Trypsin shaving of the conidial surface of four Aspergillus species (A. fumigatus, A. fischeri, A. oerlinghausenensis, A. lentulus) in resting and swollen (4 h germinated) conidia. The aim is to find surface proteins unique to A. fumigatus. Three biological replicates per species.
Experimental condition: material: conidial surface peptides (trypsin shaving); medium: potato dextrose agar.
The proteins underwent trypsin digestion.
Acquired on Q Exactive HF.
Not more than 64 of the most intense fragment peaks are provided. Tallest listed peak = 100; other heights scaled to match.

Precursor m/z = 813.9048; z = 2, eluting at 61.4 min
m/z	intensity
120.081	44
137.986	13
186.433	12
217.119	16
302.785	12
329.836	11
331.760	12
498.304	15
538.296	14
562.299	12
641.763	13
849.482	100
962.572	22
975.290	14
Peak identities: 538.296 = y4 | 849.482 = y7 +PTL | 962.572 = y8 +L | 120.081 = immonium F
Best match: ASEDDFLPTLSYLR [uncertain, 60%]
Precursor neutral mass: 1625.795 Da